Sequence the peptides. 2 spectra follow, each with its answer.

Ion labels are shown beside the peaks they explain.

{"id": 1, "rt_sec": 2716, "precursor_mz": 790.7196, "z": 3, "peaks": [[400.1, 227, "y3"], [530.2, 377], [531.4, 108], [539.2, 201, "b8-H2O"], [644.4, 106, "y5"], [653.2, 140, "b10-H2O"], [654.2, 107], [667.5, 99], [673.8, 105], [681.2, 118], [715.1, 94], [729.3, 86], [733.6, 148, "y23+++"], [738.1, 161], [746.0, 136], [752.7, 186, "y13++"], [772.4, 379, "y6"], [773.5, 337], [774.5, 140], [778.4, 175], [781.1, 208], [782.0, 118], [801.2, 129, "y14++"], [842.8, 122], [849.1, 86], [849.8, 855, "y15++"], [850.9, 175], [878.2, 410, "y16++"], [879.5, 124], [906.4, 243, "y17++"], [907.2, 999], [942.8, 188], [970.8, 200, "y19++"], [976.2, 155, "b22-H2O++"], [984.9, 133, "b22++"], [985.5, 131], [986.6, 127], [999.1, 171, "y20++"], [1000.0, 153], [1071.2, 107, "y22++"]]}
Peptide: GLGGSGGAGGPPGTPYELAKEDPQR isolated at M+2 - 85%; or GLGGSGGAGGPPGTPYELAKEDPQ(+0.98)R isolated at M+1 - 15%

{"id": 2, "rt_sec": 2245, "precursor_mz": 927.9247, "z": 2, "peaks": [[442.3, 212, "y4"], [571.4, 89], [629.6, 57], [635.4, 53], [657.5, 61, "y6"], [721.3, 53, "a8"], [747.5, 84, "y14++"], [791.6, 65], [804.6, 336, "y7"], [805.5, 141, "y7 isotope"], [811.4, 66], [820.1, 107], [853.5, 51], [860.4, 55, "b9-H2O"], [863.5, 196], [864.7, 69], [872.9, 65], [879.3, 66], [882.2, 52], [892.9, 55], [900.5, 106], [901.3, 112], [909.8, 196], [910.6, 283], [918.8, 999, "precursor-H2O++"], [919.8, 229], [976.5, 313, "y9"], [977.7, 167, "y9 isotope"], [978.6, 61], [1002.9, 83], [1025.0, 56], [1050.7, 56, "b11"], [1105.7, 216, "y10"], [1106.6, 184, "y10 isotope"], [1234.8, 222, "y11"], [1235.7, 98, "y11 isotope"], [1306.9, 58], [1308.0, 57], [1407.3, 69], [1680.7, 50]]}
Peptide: ESGSSTAEEGDFSKGPIR isolated at M+1 - 90%

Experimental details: Origin (species): Homo sapiens. The enzyme used for digestion was trypsin. Fragmentation was carried out by CID, with LTQ Orbitrap Velos as the instrument. The fragment scans are low resolution (about ±0.5 m/z).